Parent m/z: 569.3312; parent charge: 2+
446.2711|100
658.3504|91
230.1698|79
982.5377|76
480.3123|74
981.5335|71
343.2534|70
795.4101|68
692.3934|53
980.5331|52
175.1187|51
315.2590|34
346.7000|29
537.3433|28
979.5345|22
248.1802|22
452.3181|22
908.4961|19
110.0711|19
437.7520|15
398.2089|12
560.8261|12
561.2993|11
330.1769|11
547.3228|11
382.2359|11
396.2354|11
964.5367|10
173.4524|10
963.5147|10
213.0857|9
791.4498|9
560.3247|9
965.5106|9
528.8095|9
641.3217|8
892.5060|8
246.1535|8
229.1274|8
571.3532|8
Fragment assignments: 175.1187 y1, 246.1535 y2, 446.2711 y4, 561.2993 y5, 658.3504 y6, 795.4101 y7, 398.2089 y7 2+, 343.2534 b1, 480.3123 b2, 692.3934 b4, 346.7000 b4 2+, 396.2354 b5 2+, 892.5060 b6, 229.1274 y2-NH3, 330.1769 y3-NH3, 641.3217 y6-NH3, 437.7520 b6-H2O 2+, 315.2590 a1, 452.3181 a2, 560.3247 parent-H2O 2+, 213.0857 int(PD), 110.0711 H immonium, 230.1698 cleaved tag, 560.8261 parent-H2O 2+ isotope
Likeliest peptide: (tmt)-LHPDVTAR [99%]
Modified residues: a TMT 6/10/11-plex tag on the N-terminus
Elemental formula: C47[13C]4H85N14[15N]O14
Calculated monoisotopic mass: 1136.6505 Da
Mass error: -2.3 ppm
Backbone bonds with an ion: 7 of 7
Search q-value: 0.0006
Precursor neutral mass: 1136.648 Da

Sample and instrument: Taxon: Arabidopsis thaliana. The sample: material: seedling. Cleaved with trypsin. The instrument was Q Exactive, and the fragmentation method was HCD.